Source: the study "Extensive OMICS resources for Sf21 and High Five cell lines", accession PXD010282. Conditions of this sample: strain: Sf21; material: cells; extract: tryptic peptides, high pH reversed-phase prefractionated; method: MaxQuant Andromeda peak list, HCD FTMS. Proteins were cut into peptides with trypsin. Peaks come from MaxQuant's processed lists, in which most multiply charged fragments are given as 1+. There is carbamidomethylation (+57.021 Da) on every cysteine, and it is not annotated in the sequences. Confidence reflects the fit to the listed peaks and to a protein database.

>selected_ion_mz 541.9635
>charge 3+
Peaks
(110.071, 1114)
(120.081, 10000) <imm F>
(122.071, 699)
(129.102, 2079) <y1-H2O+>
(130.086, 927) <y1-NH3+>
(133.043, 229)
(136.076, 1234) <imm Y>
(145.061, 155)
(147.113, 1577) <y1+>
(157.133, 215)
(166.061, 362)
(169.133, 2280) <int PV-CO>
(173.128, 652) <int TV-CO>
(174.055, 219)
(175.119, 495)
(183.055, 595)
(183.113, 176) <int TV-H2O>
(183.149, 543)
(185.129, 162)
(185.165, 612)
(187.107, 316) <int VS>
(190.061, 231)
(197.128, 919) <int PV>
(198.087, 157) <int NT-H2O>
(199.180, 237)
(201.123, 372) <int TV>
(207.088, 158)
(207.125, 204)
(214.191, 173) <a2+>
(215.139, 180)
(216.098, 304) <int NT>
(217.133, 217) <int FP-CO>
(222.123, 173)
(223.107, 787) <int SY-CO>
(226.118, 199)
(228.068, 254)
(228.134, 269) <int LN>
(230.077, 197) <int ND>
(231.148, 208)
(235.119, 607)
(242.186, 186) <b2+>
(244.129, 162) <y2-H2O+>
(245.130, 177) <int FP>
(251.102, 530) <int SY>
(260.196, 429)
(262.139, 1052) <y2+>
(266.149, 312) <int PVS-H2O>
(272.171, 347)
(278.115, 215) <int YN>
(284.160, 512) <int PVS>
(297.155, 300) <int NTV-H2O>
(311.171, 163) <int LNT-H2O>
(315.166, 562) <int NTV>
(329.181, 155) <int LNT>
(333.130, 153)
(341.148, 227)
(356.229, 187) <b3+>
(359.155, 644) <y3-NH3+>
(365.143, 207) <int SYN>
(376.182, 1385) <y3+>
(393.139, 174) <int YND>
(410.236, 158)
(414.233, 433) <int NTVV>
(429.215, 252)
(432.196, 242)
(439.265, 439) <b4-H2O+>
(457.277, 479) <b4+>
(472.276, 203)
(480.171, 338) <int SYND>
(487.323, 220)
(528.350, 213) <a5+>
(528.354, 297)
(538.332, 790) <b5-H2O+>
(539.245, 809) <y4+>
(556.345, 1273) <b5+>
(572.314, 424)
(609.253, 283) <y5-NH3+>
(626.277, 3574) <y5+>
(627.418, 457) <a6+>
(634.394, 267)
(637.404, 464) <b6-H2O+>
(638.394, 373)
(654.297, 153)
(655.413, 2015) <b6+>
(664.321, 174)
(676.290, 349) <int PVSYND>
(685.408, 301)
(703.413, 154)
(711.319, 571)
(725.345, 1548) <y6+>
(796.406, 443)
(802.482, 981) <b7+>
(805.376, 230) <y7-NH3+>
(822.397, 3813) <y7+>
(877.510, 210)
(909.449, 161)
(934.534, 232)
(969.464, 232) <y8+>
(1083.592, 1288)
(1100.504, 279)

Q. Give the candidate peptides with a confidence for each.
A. KLNTVVFPVSYNDK (99%)

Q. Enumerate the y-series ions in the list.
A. y1, y2, y3, y4, y5, y6, y7 and y8.

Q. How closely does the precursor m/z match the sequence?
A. Calculated m/z: 541.9629; error: +1.1 ppm.

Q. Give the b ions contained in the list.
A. b2, b3, b4, b5, b6 and b7.

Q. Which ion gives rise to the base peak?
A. The peak at m/z 120.081 is the ion imm F, which here means the immonium ion of phenylalanine.